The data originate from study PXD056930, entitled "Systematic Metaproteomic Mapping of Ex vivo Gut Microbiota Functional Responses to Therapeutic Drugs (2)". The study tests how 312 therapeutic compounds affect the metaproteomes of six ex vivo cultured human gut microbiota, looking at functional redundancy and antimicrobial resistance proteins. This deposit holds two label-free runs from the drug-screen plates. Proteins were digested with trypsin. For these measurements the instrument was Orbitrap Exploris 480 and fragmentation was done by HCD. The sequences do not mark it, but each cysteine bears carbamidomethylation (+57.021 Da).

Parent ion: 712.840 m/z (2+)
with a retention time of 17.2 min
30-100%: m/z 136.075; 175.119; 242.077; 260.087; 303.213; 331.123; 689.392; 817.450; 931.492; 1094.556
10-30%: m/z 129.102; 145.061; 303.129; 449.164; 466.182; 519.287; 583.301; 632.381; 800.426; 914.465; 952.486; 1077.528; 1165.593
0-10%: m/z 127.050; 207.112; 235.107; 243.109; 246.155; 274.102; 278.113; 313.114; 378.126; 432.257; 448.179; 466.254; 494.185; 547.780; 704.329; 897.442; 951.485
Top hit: GSDAYNQGLSEKR - 0.99
Modified residues: none; Matched intensity: 88%; Backbone bonds with an ion: 10 of 12; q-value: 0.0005; Precursor neutral mass: 1423.665 Da; Order taken from the database: G1-S2, G8-L9
Explained peaks: 931.492 -> y8; 689.392 -> y6; 260.087 -> b3; 1094.556 -> y9; 817.450 -> y7; 331.123 -> b4; 242.077 -> b3-18; 175.119 -> y1; 136.075 -> immonium Y; 303.213 -> y2; 519.287 -> y4; 914.465 -> y8-17; 303.129 -> a4; 800.426 -> y7-17; 145.061 -> b2; 1077.528 -> y9-17; 583.301 -> y10^2+; 1165.593 -> y10; 547.780 -> y9^2+; 207.112 -> int. AY-28; 127.050 -> b2-18; 313.114 -> b4-18; 494.185 -> b5; 704.329 -> parent-17^2+; 432.257 -> y3; 243.109 -> int. NQ; 274.102 -> int. SDA; 278.113 -> int. YN; 466.254 -> y8^2+; 235.107 -> int. AY